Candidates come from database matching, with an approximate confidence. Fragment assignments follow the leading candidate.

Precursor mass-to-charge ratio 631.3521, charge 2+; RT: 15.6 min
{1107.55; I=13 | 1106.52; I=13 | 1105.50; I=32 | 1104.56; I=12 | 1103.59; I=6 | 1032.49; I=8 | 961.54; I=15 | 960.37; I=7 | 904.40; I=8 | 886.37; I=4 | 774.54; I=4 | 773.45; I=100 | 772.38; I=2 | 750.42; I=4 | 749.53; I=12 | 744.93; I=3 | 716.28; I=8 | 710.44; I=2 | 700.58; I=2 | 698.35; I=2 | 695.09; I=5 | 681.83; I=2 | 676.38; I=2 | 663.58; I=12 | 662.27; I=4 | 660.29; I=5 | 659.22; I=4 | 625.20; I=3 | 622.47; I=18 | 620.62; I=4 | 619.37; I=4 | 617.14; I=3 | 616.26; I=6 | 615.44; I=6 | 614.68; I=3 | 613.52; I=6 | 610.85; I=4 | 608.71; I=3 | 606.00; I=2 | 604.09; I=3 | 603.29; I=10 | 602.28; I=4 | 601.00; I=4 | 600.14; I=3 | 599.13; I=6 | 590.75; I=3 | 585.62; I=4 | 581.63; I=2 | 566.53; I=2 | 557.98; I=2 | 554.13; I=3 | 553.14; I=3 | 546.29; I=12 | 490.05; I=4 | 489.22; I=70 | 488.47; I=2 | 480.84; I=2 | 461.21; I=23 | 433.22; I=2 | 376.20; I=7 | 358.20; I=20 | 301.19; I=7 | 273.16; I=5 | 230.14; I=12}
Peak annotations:
ion	m/z
y1 +K[+229.1629]	376.20
y2 +G	433.22
y3 +P[+15.9949]	546.29
y4 +G	603.29
y5 +G	660.29
y6 +P[+15.9949]	773.45
y7 +M	904.40
y8 +G	961.54
b1 +[+229.1629]-A	301.19
b2 +G	358.20
b3 +M	489.22
b4 +P[+15.9949]	602.28
b5 +G	659.22
b6 +G	716.28
b8 +P[+15.9949]G	886.37
b6-H2O	698.35
a1	273.16
a3	461.21
p-H2O++	622.47
b3 iso1	490.05
y4 iso1	604.09
y6 iso1	774.54
Interpretation: [+229.1629]-AGMP[+15.9949]GGP[+15.9949]GK[+229.1629] (likely, 75%)

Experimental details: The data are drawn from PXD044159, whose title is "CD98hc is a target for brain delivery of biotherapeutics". Sample: Homo sapiens. Cleaved with trypsin. Fragment spectra were generated by CID and measured on Orbitrap Fusion. Fragments were measured at unit resolution, so match them within 0.5 m/z.